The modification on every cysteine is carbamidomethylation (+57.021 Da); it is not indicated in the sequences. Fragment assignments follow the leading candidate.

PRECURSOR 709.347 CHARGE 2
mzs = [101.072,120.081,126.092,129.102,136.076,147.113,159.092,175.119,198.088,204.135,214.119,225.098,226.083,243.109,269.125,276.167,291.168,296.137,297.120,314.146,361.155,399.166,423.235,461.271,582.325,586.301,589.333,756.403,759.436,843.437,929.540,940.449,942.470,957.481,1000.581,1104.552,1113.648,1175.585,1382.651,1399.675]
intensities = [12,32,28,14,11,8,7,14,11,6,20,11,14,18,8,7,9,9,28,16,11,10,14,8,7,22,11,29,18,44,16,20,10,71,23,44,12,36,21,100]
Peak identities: 101.072 -> a1, 120.081 -> immonium F, 136.076 -> immonium Y, 175.119 -> y1, 225.098 -> b2-H2O, 226.083 -> b2-NH3, 243.109 -> b2, 276.167 -> y2, 296.137 -> b3-H2O, 297.120 -> b3-NH3, 314.146 -> b3, 423.235 -> y3, 586.301 -> y4, 756.403 -> y6, 843.437 -> y7, 940.449 -> y8-NH3, 957.481 -> y8, 1104.552 -> y9, 1175.585 -> y10
Best hit: QNAFNSGLYFTR (0.99)
PTMs: none; Molecular formula: C64H92N18O19; Calculated mass: 1416.6786 Da; Explained intensity: 56%; Bond coverage: 9 of 11; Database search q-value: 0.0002; Precursor neutral mass: 1416.679 Da; Residues whose order the peaks leave open: Q1-N2, G7-L8

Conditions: The sample comes from Trypanosoma brucei. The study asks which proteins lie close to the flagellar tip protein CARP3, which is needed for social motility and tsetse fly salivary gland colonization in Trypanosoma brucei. Sample conditions: material: cells; time: bloodstream form. Enzyme: trypsin. MS/MS acquired on Q Exactive. Where isotope peaks gave a fragment's charge, it was converted to its singly charged m/z.